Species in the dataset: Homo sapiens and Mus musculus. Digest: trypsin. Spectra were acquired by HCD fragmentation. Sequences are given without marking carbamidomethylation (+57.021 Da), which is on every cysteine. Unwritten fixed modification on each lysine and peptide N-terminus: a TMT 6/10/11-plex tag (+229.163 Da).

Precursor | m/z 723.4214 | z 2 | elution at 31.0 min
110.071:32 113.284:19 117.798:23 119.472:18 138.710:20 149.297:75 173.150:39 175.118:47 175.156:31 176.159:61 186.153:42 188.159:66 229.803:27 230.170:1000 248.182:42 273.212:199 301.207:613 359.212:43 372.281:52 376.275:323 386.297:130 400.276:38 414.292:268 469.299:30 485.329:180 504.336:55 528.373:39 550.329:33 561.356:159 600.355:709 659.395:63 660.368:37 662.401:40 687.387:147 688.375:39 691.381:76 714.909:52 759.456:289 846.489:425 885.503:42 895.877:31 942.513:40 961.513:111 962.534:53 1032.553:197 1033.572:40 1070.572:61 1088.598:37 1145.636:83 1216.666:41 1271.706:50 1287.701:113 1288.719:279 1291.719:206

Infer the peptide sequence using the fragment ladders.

The precursor sits at m/z 723.4214 with charge 2+, so the neutral mass is 1444.828 Da.

y ions read from the C-terminal end; the starting point is water plus a proton (19.018):
y1 376.275: +357.257 = K(+229.16)
y2 504.336: +128.061 = Q
y3 561.356: +57.020 = G
y4 662.401: +101.045 = T
y5 759.456: +97.055 = P
y6 846.489: +87.033 = S
y7 961.513: +115.024 = D
y8 1032.553: +71.040 = A
y9 1145.636: +113.083 = L/I
What is left from the last y ion to MH+: 300.20 = A with the terminal +229.16

b ions in order from the N-terminus, measured from a proton (1.007):
b1 301.207: +300.200 = A with the terminal +229.16
b2 414.292: +113.085 = L/I
b3 485.329: +71.037 = A
b4 600.355: +115.026 = D
b5 687.387: +87.032 = S
b? 942.513: +255.126 = an unread stretch
b? 1070.572: +128.059 = Q
From the end of the b ladder to the whole peptide (MH+, less water): 357.25 = K(+229.16)

Match = AIADSPTGQK, mass (calc.) = 1444.829 Da. The mass differences alone cannot distinguish L from I.

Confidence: 99%
What each peak is: {"230.170": "intact tag", "273.212": "a1", "301.207": "b1", "376.275": "y1", "386.297": "a2", "414.292": "b2", "485.329": "b3", "504.336": "y2", "561.356": "y3", "600.355": "b4", "659.395": "a5", "662.401": "y4", "687.387": "b5", "714.909": "precursor-NH3(2+)", "759.456": "y5", "846.489": "y6", "942.513": "b8", "961.513": "y7", "1032.553": "y8", "1070.572": "b9", "1145.636": "y9"}